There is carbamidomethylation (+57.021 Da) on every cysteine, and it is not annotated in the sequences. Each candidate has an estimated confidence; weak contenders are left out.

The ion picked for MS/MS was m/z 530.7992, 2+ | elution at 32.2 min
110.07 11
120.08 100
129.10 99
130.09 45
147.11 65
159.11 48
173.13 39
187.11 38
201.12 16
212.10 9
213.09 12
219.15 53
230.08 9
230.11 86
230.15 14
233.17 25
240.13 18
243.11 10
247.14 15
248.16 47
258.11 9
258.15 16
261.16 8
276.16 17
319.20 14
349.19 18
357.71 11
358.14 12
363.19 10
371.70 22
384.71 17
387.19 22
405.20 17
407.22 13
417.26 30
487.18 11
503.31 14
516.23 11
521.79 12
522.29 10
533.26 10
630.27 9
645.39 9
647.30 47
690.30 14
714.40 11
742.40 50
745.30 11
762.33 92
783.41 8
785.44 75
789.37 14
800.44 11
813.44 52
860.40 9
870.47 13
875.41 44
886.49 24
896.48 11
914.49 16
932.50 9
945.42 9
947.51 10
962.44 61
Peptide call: LFRNPNATK
Match probability: 99%
Intensity explained: 47%
Bond coverage: 6 of 8
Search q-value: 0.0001
Protein match: Phosphoribosylformylglycinamidine synthase (purL, D5RA32)
Position in protein: 497-505
What each peak is:
Imm-F: 120.08
y1-H2O: 129.10
y1-NH3: 130.09
y1: 147.11
y2-H2O: 230.15
a2: 233.17
y2: 248.16
b2: 261.16
y3: 319.20
b6-NH3(2+): 363.19
b6(2+): 371.70
b7(2+): 407.22
b3: 417.26
precursor-H2O(2+): 521.79
precursor-NH3(2+): 522.29
a6: 714.40
b6: 742.40
y7-NH3: 783.41
a7: 785.44
y7: 800.44
b7: 813.44
a8: 886.49
b8-H2O: 896.48
b8: 914.49
y8: 947.51
Probable co-eluting peptide: VSIDNQEEK [z=2] - b2 187.11, y2 276.16, y3 405.20, y4 533.26, y5 647.30, y6 762.33, y7 875.41, y8 962.44

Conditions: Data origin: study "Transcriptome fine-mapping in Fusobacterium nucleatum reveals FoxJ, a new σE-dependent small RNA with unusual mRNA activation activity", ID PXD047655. The origin of the sample is Fusobacterium nucleatum subsp. nucleatum ATCC 23726. Experimental condition: strain: ATCC 23726; material: cells; genome: NZ_CP028109.1. Protease: trypsin. Spectra were recorded on Orbitrap Fusion using HCD fragmentation.